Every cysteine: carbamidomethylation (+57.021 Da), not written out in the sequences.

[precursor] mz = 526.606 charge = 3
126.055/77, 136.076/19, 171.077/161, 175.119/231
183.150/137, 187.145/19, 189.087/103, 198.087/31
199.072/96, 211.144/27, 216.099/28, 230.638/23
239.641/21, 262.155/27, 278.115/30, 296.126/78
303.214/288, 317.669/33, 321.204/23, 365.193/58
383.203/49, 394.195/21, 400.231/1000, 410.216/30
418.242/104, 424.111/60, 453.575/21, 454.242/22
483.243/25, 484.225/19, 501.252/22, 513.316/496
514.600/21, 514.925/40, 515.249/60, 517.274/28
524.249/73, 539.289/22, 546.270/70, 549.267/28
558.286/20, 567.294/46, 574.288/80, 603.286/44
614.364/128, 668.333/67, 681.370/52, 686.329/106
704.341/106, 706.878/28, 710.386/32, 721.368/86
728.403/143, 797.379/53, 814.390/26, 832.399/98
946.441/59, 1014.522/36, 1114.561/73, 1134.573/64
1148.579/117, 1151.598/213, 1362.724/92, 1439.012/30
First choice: ESPLHGTQNTIN[-17.0265]KR
Confidence in the match: low, 40%
Neutral mass: 1576.796 Da
Peaks accounted for: 175.119: y1, 303.214: y2, 400.231: y3, 513.316: y4, 614.364: y5, 728.403: y6, 1014.522: y9, 1151.598: y10, 681.370: y12^2+, 383.203: y3-NH3, 1134.573: y10-NH3, 567.294: y10-H2O^2+, 199.072: b2-H2O, 296.126: b3-H2O, 546.270: b5-H2O, 603.286: b6-H2O, 704.341: b7-H2O, 832.399: b8-H2O, 946.441: b9-H2O, 524.249: b10-H2O^2+, 189.087: a2, 183.150: internal PL-CO, 198.087: internal NT-H2O, 211.144: internal PL, 216.099: internal NT

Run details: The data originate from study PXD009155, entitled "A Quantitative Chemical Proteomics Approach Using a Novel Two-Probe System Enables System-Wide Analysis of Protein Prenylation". The study's record names Homo sapiens and Mus musculus. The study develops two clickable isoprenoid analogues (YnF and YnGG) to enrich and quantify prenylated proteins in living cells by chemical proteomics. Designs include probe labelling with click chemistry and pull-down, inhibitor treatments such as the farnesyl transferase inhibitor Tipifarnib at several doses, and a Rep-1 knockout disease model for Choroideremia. Digested with trypsin. Mass spectrometer used: Q Exactive.